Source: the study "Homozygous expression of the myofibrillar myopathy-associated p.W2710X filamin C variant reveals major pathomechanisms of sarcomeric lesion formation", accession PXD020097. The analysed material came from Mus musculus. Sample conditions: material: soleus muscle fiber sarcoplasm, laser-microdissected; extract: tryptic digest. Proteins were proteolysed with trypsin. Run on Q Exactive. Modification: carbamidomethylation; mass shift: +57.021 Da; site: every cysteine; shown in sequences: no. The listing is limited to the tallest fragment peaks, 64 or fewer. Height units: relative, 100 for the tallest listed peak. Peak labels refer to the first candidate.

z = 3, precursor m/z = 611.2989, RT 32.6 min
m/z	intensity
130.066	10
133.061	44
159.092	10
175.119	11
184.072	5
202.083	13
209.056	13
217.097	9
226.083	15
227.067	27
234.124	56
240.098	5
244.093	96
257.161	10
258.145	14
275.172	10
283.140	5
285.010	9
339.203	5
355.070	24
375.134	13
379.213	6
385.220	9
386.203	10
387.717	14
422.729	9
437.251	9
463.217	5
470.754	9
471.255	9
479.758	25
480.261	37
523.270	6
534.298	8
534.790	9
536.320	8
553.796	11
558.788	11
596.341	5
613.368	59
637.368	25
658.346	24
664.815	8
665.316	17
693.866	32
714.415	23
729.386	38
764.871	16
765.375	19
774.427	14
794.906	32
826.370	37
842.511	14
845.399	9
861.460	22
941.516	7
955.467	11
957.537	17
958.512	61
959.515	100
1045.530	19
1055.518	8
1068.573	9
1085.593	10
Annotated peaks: b2 (244.09); y5 (613.37); y13++ (729.39); y12++ (693.87); y14++ (794.91); b2-NH3 (227.07); y11++ (658.35); y6 (714.42); y8 (957.54); b2-H2O (226.08); y7 (842.51); y2-NH3 (258.15); b3 (375.13); y2-H2O (257.16); y2 (275.17); y9 (1085.59); y3-NH3 (386.20); y8-NH3++ iso1 (471.26); y9-NH3++ (534.79); y8-NH3++ (470.75); y3-H2O (385.22); y9-NH3 (1068.57); y9-H2O++ (534.30); internal PLQ (339.20); y5-NH3 (596.34)
Proposed peptide: DQMAATEQDKTPLQQK [confident, 99%]
Explained intensity: 41%
Bond coverage: 10 of 15
Organism: Mus musculus
Precursor neutral mass: 1830.875 Da
Apparently also in the isolation window: NFPSHTVYVR (2+), giving y1 (175.12); y3 (437.25); y4 (536.32); y5 (637.37); y6 (774.43); y7 (861.46); y8 (958.51)